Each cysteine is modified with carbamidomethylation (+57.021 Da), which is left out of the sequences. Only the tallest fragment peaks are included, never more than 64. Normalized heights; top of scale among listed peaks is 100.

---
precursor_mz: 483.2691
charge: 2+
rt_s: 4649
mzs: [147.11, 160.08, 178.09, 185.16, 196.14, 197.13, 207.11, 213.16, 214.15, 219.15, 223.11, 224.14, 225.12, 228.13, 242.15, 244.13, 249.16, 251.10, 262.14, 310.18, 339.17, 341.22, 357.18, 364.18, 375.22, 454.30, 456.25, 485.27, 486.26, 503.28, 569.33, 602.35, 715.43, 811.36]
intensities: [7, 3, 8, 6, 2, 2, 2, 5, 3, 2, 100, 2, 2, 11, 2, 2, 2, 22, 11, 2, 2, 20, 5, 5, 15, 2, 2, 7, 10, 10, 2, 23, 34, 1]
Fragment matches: 147.11 -> y1, 262.14 -> y2, 375.22 -> y3, 503.28 -> y4, 602.35 -> y5, 715.43 -> y6, 251.10 -> b2, 364.18 -> b3, 244.13 -> y2-H2O, 485.27 -> y4-H2O, 486.26 -> y4-NH3, 223.11 -> a2, 185.16 -> internal LV-CO, 213.16 -> internal LV, 214.15 -> internal QI-CO, 228.13 -> internal VQ, 242.15 -> internal QI, 341.22 -> internal LVQ, 357.18 -> internal QID, 454.30 -> internal LVQI
Peptide call: SYLVQIDK
Probability correct: 99%
Modified residues: none
Mass error: +0.7 ppm
Bonds covered: 6 of 7
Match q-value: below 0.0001
Source protein: FecR protein domain-containing protein (Bd2405, Q6MKI5)
Position in protein: 550-557
Observed mass: 964.524 Da
Residues the ladder does not order: S1-Y2

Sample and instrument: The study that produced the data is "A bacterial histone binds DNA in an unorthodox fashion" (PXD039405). Conditions of this sample: organism: Bdellovibrio bacteriovorus; material: cells; extract: whole cell extract; method: Q Exactive, HCD, 120 min gradient. Protein cleavage by trypsin. Fragmentation mode: HCD.